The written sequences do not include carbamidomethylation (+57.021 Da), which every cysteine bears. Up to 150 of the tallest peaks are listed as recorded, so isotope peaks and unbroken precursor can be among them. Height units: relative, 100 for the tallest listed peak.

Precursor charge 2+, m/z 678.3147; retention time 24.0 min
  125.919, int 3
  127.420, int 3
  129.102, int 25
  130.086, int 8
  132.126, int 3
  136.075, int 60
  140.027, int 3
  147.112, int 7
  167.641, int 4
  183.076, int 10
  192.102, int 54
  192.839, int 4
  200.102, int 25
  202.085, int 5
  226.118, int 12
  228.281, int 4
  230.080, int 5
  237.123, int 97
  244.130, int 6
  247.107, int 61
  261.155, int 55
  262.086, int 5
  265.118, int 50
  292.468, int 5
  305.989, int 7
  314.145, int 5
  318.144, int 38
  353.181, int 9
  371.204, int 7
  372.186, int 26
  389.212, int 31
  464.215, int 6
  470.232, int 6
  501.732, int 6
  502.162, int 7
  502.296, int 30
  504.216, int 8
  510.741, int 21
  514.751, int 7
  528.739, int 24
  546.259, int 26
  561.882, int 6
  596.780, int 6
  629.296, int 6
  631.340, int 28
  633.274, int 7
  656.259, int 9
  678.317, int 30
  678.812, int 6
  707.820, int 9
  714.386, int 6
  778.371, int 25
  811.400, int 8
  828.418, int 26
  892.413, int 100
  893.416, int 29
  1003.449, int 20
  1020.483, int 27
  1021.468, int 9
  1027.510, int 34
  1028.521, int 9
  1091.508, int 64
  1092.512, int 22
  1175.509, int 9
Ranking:
1. YTAQNM[Oxidation]ELQNK: very strong
Modified residues: oxidation on M6
Elemental formula: C56H90N16O21S
Precursor error: -2.9 ppm
Cleavages seen: 10 of 10
Species: Homo sapiens
Neutral mass: 1354.615 Da
Ions assigned: y(1)-H2O = 129.102, y(1)-NH3 = 130.086, Imm-Y = 136.075, y(1) = 147.112, internal-AQ = 200.102, a(2) = 237.123, y(2)-NH3 = 244.130, b(2)-H2O = 247.107, y(2) = 261.155, internal-NM[Oxidation] = 262.086, b(2) = 265.118, internal-AQN = 314.145, b(3)-H2O = 318.144, y(3)-H2O = 371.204, y(3)-NH3 = 372.186, y(3) = 389.212, b(4) = 464.215, y(8)-H2O++ = 501.732, y(4) = 502.296, y(8)++ = 510.741, y(9)++ = 546.259, y(10)++ = 596.780, y(5) = 631.340, precursor++ = 678.317, y(6) = 778.371, y(7)-CH4SO = 828.418, y(7) = 892.413, y(7) isotope = 893.416, y(8)-NH3 = 1003.449, y(8) = 1020.483, y(9)-CH4SO = 1027.510, y(9)-CH4SO isotope = 1028.521, y(9) = 1091.508, y(9) isotope = 1092.512

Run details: In terms of species, the sample is from Homo sapiens. The proteins underwent trypsin digestion. Spectra were acquired by HCD fragmentation.